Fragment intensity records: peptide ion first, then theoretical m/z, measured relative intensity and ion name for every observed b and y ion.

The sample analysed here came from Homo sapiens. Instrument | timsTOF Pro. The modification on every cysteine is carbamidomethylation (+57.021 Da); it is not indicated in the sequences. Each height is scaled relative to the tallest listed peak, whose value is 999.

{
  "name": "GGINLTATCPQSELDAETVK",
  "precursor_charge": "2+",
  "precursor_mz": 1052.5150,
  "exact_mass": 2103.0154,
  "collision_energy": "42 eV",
  "peakList": [[228.13, 597, "b3+"], [246.18, 449, "y2+"], [342.18, 703, "b4+"], [347.23, 460, "y3+"], [455.26, 999, "b5+"], [476.27, 190, "y4+"], [547.31, 481, "y5+"], [556.31, 645, "b6+"], [627.35, 555, "b7+"], [662.34, 317, "y6+"], [728.39, 370, "b8+"], [775.42, 486, "y7+"], [888.42, 481, "b9+"], [904.46, 729, "y8+"], [991.49, 238, "y9+"], [1113.54, 116, "b11+"], [1216.61, 354, "y11+"], [1376.64, 222, "y12+"], [1477.68, 190, "y13+"], [1548.72, 227, "y14+"]]
}

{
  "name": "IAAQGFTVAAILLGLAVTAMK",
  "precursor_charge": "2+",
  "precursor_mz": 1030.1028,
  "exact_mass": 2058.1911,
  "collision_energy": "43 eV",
  "peakList": [[441.25, 490, "b5+"], [450.24, 599, "y4+"], [549.31, 999, "y5+"], [733.43, 672, "y7+"], [790.45, 881, "y8+"], [903.53, 418, "y9+"], [930.50, 527, "b10+"], [1016.62, 418, "y10+"]]
}

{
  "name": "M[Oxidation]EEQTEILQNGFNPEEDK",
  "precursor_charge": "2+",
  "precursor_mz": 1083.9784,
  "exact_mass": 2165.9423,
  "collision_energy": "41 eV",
  "peakList": [[262.14, 999, "y2+"], [534.19, 406, "b4+"], [617.28, 999, "y5+"], [635.23, 653, "b5+"], [731.32, 593, "y6+"], [764.28, 633, "b6+"], [877.36, 346, "b7+"], [878.39, 393, "y7+"], [990.44, 186, "b8+"], [1049.45, 606, "y9+"], [1177.51, 120, "y10+"], [1403.68, 453, "y12+"]]
}

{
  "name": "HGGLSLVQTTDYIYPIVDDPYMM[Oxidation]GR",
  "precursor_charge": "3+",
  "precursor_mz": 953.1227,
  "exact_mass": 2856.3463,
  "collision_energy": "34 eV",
  "peakList": [[452.23, 385, "b5+"], [510.22, 461, "y4+"], [555.28, 376, "b11++"], [565.31, 576, "b6+"], [636.81, 999, "b12++"], [655.30, 809, "y11++"], [664.38, 371, "b7+"], [693.36, 932, "b13++"], [736.83, 847, "y12++"], [770.33, 276, "y6+"], [774.89, 695, "b14++"], [792.44, 461, "b8+"], [823.41, 366, "b15++"], [879.96, 585, "b16++"], [885.36, 257, "y7+"], [929.49, 304, "b17++"], [994.53, 138, "b10+"], [1000.39, 347, "y8+"], [1099.45, 361, "y9+"], [1109.56, 438, "b11+"], [1212.54, 471, "y10+"], [1272.62, 162, "b12+"], [1309.59, 366, "y11+"], [1385.71, 409, "b13+"], [1548.77, 181, "b14+"]]
}

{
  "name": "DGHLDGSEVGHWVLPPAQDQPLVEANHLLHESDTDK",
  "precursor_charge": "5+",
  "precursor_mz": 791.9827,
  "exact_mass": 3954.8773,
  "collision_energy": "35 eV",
  "peakList": [[363.19, 189, "y3+"], [423.20, 153, "b4+"], [484.21, 121, "b10++"], [538.23, 203, "b5+"], [552.74, 179, "b11++"], [565.25, 75, "y5+"], [595.25, 63, "b6+"], [645.78, 180, "b12++"], [682.28, 75, "b7+"], [694.29, 191, "y6+"], [695.31, 203, "b13++"], [751.85, 999, "b14++"], [754.85, 153, "y13++"], [800.38, 313, "b15++"], [804.39, 141, "y14++"], [831.35, 131, "y7+"], [848.91, 294, "b16++"], [860.93, 301, "y15++"], [884.43, 163, "b17++"], [909.46, 403, "y16++"], [910.39, 85, "b9+"], [944.43, 90, "y8+"], [948.46, 121, "b18++"], [967.41, 129, "b10+"], [973.48, 123, "y17++"], [1005.97, 83, "b19++"], [1031.00, 196, "y18++"], [1057.52, 77, "y9+"], [1070.00, 145, "b20++"], [1104.47, 70, "b11+"], [1194.57, 39, "y10+"], [1389.62, 66, "b13+"]]
}

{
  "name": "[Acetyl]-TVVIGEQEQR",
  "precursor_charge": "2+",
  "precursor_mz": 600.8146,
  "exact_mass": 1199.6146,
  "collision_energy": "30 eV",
  "peakList": [[243.13, 320, "b2+"], [342.20, 360, "b3+"], [455.29, 147, "b4+"], [746.34, 589, "y6+"], [769.41, 320, "b7+"], [859.43, 999, "y7+"], [958.50, 360, "y8+"]]
}

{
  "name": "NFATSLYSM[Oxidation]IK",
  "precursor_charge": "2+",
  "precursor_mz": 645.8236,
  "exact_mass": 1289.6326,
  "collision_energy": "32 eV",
  "peakList": [[260.20, 128, "y2+"], [262.12, 343, "b2+"], [333.16, 168, "b3+"], [407.23, 166, "y3+"], [434.20, 202, "b4+"], [494.26, 788, "y4+"], [634.32, 144, "b6+"], [657.33, 999, "y5+"], [770.41, 189, "y6+"], [857.44, 382, "y7+"], [884.41, 88, "b8+"], [958.49, 177, "y8+"], [1029.53, 249, "y9+"]]
}

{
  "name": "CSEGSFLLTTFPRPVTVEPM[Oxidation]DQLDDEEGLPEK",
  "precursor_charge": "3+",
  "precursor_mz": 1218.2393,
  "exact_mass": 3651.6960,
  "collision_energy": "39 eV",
  "peakList": [[373.21, 999, "y3+"], [377.11, 585, "b3+"], [434.13, 700, "b4+"], [521.17, 426, "b5+"], [543.31, 465, "y5+"], [668.23, 477, "b6+"], [672.36, 611, "y6+"], [781.32, 700, "b7+"], [801.40, 579, "y7+"], [816.36, 662, "y14++"], [880.88, 516, "y15++"], [894.40, 503, "b8+"], [946.98, 566, "b17++"], [995.45, 255, "b9+"], [1011.50, 503, "b18++"], [1031.45, 458, "y9+"], [1096.50, 350, "b10+"], [1144.54, 732, "y10+"], [1205.58, 649, "y21++"], [1279.11, 185, "y22++"], [1311.63, 541, "b23++"], [1380.16, 579, "y24++"], [1493.24, 388, "y26++"], [1593.77, 172, "b14+"]]
}

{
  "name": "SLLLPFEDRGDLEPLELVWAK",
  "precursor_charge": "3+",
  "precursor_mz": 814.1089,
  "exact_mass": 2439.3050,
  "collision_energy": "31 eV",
  "peakList": [[218.15, 861, "y2+"], [314.21, 999, "b3+"], [427.29, 465, "b4+"], [955.56, 336, "y8+"], [958.99, 224, "y16++"], [1007.52, 629, "y17++"]]
}